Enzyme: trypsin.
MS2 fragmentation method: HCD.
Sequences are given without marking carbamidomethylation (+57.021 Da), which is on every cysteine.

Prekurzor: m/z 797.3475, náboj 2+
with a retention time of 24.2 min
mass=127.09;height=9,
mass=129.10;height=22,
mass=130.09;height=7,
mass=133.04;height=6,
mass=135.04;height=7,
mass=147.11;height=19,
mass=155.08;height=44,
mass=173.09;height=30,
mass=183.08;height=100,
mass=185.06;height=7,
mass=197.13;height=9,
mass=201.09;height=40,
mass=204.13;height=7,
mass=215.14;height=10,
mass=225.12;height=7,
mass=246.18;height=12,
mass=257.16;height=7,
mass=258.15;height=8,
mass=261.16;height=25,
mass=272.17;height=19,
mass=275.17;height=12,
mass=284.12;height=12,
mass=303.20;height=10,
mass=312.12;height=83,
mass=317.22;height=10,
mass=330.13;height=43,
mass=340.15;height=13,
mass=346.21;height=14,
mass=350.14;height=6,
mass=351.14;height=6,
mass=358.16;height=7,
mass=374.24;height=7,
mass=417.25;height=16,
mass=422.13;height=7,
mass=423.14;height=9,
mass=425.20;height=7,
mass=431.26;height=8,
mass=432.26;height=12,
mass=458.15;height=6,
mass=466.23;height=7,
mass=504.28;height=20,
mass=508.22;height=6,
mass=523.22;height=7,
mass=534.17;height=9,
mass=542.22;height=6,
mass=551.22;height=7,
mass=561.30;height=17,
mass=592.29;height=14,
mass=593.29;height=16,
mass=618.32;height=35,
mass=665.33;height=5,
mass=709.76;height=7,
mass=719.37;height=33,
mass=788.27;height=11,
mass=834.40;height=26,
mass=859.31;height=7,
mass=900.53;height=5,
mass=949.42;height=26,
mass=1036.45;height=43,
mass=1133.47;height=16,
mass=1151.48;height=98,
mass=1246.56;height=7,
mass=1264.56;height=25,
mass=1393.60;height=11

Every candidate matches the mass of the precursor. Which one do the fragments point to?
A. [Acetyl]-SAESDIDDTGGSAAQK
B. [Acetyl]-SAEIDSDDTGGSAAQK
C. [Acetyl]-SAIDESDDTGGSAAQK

Chosen: B ([Acetyl]-SAEIDSDDTGGSAAQK). Series b and y, matched ions: 14 for A, 16 for B and 13 for C.

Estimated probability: 99%
Identified fragments: y1-H2O 129.10, y1-NH3 130.09, y1 147.11, a2 173.09, b2-H2O 183.08, b2 201.09, y2-H2O 257.16, y2-NH3 258.15, y2 275.17, b3-H2O 312.12, b3 330.13, EID-H2O internal 340.15, y3 346.21, EID internal 358.16, y4 417.25, b4-H2O 425.20, y5 504.28, y6 561.30, y7 618.32, y8 719.37, y9 834.40, y10 949.42, y11 1036.45, y12-H2O 1133.47, y12 1151.48, y13-H2O 1246.56, y13 1264.56, y14 1393.60